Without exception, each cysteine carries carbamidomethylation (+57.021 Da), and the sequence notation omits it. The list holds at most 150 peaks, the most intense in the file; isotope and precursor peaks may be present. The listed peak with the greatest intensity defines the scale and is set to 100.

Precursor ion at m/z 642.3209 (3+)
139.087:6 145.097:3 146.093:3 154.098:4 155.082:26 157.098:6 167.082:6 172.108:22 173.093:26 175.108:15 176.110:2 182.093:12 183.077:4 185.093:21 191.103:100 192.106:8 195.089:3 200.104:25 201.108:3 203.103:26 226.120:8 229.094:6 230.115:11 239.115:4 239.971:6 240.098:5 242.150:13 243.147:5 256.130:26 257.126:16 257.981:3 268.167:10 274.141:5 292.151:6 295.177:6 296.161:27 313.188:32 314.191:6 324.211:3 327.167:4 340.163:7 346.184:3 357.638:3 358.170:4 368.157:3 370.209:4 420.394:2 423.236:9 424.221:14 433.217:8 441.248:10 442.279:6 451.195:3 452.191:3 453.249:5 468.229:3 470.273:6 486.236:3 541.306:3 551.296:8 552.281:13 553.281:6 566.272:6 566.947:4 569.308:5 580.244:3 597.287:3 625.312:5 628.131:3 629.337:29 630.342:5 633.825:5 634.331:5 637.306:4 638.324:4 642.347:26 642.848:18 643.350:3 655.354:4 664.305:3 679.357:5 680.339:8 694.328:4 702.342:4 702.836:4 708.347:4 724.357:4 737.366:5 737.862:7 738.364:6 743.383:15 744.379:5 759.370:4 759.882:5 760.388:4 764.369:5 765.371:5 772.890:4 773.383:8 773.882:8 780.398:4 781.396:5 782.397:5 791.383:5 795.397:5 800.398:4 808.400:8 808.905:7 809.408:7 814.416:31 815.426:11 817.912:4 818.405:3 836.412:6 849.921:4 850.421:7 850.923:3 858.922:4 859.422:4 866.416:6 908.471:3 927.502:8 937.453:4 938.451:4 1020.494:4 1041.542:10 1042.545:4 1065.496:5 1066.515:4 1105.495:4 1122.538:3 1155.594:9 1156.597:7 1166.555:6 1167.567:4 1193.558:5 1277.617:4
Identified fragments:
ion	m/z
a2+	172.108
y2-H2O+	173.093
TT-CO internal	175.108
TT-CO internal M+1	176.110
b2-H2O+	182.093
b2-NH3+	183.077
TT-H2O internal	185.093
y2+	191.103
y2+ M+1	192.106
GH internal	195.089
b2+	200.104
b2+ M+1	201.108
TT internal	203.103
QT internal	230.115
LQ internal	242.150
QQ internal	257.126
y3-H2O+	274.141
y3+	292.151
b3-H2O+	295.177
b3-NH3+	296.161
b3+	313.188
b3+ M+1	314.191
QQT-H2O internal	340.163
QQT internal	358.170
LQQ internal	370.209
b4-H2O+	423.236
b4-NH3+	424.221
b4+	441.248
b5-H2O+	551.296
b5-NH3+	552.281
b5-NH3+ M+1	553.281
b5+	569.308
b6-H2O+	679.357
b6-NH3+	680.339
b13-NH3++	702.342
b14-H2O++	737.366
b14-NH3++	737.862
b14-NH3++ M+1	738.364
b15-H2O++	772.890
b15-NH3++	773.383
b15-NH3++ M+1	773.882
b7-H2O+	780.398
b16-H2O++	808.400
b16-H2O++ M+1	808.905
b16-H2O++ M+2	809.408
b17-H2O++	858.922
b17-H2O++ M+1	859.422
Call: QALQQQTQKGHDGAAATTA, strong, 90%
Modifications: none; Calculated mass: 1923.9399 Da; Bonds covered: 6 of 18; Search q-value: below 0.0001; Observed mass: 1923.941 Da
Likely co-fragmented peptide: KNNIANPVSNGR [z=2] - b2+ 243.147, y3+ 346.184, y4+ 433.217, b4+ 470.273, y6+ 629.337, b6+ 655.354, y7+ 743.383, y8+ 814.416, y9+ 927.502, y10+ 1041.542, y11+ 1155.594

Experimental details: The study's record names Leishmania tarentolae and Trypanosoma cruzi cruzi. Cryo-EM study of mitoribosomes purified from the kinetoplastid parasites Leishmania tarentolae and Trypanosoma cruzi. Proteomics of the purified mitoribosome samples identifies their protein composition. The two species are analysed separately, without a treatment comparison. Digestion: trypsin. Instrument | Q Exactive.